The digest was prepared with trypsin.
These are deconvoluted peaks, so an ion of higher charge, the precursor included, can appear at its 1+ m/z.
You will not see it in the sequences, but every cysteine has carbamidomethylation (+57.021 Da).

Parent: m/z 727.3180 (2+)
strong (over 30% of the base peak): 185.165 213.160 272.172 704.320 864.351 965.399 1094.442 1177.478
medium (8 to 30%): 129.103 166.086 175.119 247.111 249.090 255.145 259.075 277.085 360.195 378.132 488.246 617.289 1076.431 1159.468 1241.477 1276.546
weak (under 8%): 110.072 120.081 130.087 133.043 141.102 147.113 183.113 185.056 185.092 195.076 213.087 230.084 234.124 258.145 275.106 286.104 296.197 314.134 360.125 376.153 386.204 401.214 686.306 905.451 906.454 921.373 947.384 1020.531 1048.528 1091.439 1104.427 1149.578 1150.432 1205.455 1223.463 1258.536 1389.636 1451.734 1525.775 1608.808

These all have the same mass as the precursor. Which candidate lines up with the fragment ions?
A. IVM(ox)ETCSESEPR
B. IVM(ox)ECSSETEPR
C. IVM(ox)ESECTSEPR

Result: A, IVM(ox)ETCSESEPR.

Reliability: 0.99
Peak assignments: 133.043 -> C(cam) immonium | 175.119 -> y1 | 185.165 -> a2 | 213.160 -> b2 | 247.111 -> VM(ox) internal | 249.090 -> M(ox)E-CO internal | 255.145 -> y2-NH3 | 259.075 -> M(ox)E-H2O internal | 272.172 -> y2 | 277.085 -> M(ox)E internal | 296.197 -> b3-CH4SO | 314.134 -> SEP internal | 360.125 -> M(ox)ET-H2O internal | 360.195 -> b3 | 376.153 -> VM(ox)E internal | 378.132 -> M(ox)ET internal | 401.214 -> y3 | 488.246 -> y4 | 617.289 -> y5 | 686.306 -> y6-H2O | 704.320 -> y6 | 864.351 -> y7 | 947.384 -> y8-H2O | 965.399 -> y8 | 1076.431 -> y9-H2O | 1094.442 -> y9 | 1177.478 -> y10-CH4SO | 1223.463 -> y10-H2O | 1241.477 -> y10 | 1276.546 -> y11-CH4SO